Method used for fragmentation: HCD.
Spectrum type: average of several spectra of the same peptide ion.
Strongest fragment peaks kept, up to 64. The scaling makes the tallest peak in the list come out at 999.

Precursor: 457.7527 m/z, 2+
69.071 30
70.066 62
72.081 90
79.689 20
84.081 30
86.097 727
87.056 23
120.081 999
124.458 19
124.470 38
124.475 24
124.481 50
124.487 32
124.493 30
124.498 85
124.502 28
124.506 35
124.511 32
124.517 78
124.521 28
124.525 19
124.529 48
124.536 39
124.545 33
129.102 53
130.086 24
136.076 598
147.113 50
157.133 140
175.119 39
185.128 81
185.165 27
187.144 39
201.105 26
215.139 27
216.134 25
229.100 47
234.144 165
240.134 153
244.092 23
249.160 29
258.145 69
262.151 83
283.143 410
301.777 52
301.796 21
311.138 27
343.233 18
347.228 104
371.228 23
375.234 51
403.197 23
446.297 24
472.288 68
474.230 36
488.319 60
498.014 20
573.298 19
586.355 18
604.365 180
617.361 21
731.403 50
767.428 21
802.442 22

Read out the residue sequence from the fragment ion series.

The neutral mass is 913.491 Da for the 2+ precursor at m/z 457.7527.

y ions: C-terminus first, starting mass water plus a proton (19.018):
y1 147.113: +128.095 = K
y2 234.144: +87.031 = S
y3 347.228: +113.084 = L/I
y4 446.297: +99.069 = V
y6 604.365: +158.068 = perhaps A + S, or G + T (order unknown)
y7 767.428: +163.063 = Y
Last y -> MH+ (whole peptide): 147.07 = F

These steps get as far as FY{158.068}VLSK, leaving the gaps open. Read L as L or I.

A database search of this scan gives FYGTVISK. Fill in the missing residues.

GT weighs 158.069, for the gap of 158.068.
The peptide's calculated mass is 913.491 Da.

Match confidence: 0.99
Fragment annotation: 72.081 [immonium V] | 84.081 [immonium K-NH3] | 86.097 [immonium L/I] | 120.081 [immonium F] | 129.102 [y1-H2O] | 130.086 [y1-NH3] | 136.076 [immonium Y] | 147.113 [y1] | 215.139 [y4-NH3^2+] | 216.134 [y2-H2O] | 234.144 [y2] | 240.134 [int(GTV-H2O)] | 258.145 [int(GTV)] | 283.143 [a2] | 311.138 [b2] | 347.228 [y3] | 371.228 [int(GTVI)] | 446.297 [y4] | 586.355 [y6-H2O] | 604.365 [y6] | 767.428 [y7]